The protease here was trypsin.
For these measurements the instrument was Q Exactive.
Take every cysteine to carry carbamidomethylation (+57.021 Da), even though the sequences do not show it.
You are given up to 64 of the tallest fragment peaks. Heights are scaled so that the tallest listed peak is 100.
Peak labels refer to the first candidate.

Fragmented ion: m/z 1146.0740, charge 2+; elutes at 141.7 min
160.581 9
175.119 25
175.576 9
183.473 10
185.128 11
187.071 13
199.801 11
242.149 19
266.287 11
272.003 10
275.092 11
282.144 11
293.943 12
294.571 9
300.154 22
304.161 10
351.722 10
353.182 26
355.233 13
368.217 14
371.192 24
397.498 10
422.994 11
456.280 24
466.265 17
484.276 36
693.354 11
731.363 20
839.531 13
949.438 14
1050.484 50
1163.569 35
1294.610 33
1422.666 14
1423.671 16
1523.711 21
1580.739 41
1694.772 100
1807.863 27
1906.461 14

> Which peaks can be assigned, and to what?
- 175.12: y1
- 185.13: int(LA)
- 187.07: b2
- 242.15: int(GLA)
- 282.14: b3-H2O
- 300.15: b3
- 304.16: y2
- 353.18: b4-H2O
- 355.23: int(GLAL)
- 371.19: b4
- 456.28: a5
- 466.27: b5-H2O
- 484.28: b5
- 731.36: y7
- 949.44: y9
- 1050.48: y10
- 1163.57: y11
- 1294.61: y12
- 1422.67: y13
- 1423.67: y13 isotope
- 1523.71: y14
- 1580.74: y15
- 1694.77: y16
- 1807.86: y17

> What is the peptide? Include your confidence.
EGLALINGTQMITSMGAEAVER (99%)